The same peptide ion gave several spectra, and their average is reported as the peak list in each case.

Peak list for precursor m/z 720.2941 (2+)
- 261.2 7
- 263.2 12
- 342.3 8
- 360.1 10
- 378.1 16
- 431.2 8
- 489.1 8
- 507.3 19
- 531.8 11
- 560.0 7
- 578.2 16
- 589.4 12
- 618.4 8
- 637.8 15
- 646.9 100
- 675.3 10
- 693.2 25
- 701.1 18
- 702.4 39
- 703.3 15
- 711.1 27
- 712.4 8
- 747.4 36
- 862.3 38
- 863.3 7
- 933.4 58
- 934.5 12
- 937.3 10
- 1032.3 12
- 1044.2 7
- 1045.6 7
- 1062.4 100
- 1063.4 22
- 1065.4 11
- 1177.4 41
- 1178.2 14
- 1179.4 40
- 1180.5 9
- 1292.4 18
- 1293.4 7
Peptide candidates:
  FLNKDEDAEDDE 99%
PTMs: none
Chemical formula: C59H86N14O28
Theoretical neutral mass: 1438.5736 Da
Explained intensity: 85%
Cleavages seen: 9 of 11
Protein: Cytochrome b-c1 complex subunit 9 (qcr9, O74433)
Position in protein: 56-67
Fragment matches: 261.2 is b2 | 263.2 is y2 | 360.1 is y3-H2O | 378.1 is y3 | 489.1 is y4-H2O | 507.3 is y4 | 531.8 is b9++ | 560.0 is y5-H2O | 578.2 is y5 | 589.4 is b10++ | 618.4 is b5 | 637.8 is y11-H2O++ or b11-H2O++ | 646.9 is y11++ or b11++ | 675.3 is y6-H2O | 693.2 is y6 | 711.1 is p-H2O++ | 747.4 is b6 | 862.3 is b7 | 863.3 is b7 M+1 | 933.4 is b8 | 934.5 is b8 M+1 | 937.3 is y8 | 1044.2 is b9-H2O | 1045.6 is b9-NH3 | 1062.4 is b9 | 1063.4 is b9 M+1 | 1065.4 is y9 | 1177.4 is b10 | 1179.4 is y10 | 1180.5 is y10 M+1 | 1292.4 is y11 or b11

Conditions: The sample is from Schizosaccharomyces pombe. Fragmentation technique: CID. The fragment scans are low resolution (about ±0.5 m/z).